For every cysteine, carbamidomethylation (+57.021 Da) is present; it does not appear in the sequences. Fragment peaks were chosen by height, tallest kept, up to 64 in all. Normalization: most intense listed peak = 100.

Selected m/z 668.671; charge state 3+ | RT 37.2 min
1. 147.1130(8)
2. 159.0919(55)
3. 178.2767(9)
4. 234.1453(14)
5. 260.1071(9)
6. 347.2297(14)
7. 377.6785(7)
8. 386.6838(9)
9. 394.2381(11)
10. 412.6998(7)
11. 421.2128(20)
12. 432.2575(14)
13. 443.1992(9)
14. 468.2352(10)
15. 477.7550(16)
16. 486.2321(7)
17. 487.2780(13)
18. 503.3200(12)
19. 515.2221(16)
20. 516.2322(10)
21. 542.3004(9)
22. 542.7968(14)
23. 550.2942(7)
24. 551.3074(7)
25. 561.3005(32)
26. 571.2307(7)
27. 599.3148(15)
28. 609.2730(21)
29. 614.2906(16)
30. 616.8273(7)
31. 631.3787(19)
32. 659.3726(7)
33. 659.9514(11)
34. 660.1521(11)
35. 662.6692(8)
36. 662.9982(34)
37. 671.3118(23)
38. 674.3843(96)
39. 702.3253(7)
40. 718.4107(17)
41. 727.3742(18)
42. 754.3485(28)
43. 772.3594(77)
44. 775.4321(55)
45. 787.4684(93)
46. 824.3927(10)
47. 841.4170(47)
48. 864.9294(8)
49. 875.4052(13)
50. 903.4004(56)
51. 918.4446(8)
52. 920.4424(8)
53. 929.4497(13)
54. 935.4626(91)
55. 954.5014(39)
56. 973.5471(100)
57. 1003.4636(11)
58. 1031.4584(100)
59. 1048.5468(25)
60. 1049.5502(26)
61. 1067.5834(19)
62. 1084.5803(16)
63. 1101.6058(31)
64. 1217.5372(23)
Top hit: NREDVGTMQWLLEREK - 99%
Intensity explained: 65% | Backbone bonds with an ion: 12 of 15 | Species: Homo sapiens | Neutral mass: 2002.991 Da
Ion assignments: 1031.4584 b9, 973.5471 y7, 674.3843 y5, 787.4684 y6, 772.3594 b7, 903.4004 b8, 159.0919 immonium W, 662.9982 precursor-17^3+, 561.3005 y4, 1101.6058 y8, 754.3485 b7-18, 1217.5372 b10, 671.3118 b6, 609.2730 b10^2+, 515.2221 b4, 1084.5803 y8-17, 614.2906 b5, 432.2575 y3, 542.7968 y8-17^2+, 487.2780 y7^2+, 929.4497 b15^2+, 875.4052 a8, 394.2381 y6^2+, 1003.4636 a9, 516.2322 b9^2+, 542.3004 y8-18^2+, 386.6838 b7^2+, 443.1992 b8-18^2+, 260.1071 internal MQ, 147.1130 y1, 662.6692 precursor-18^3+, 920.4424 b15-18^2+, 864.9294 b14^2+, 551.3074 y8^2+, 377.6785 b7-18^2+, 616.8273 y9^2+
Further peaks fit a co-eluting peptide: KNENLQNLLCGSGAGVISK/3 at m/z 668.02, with 234.1453 y2, 347.2297 y3, 486.2321 b4, 503.3200 y5, 599.3148 b5, 631.3787 y7, 718.4107 y8, 727.3742 b6, 775.4321 y9, 841.4170 b7, 935.4626 y10, 954.5014 b8, 1048.5468 y11, 1067.5834 b9

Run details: Organisms in this study: Homo sapiens and Mus musculus. Experimental condition: genotype: JMJD5 catalytically dead mutant. Proteolytic enzyme: trypsin. Which instrument and fragmentation? Orbitrap Fusion Lumos and HCD.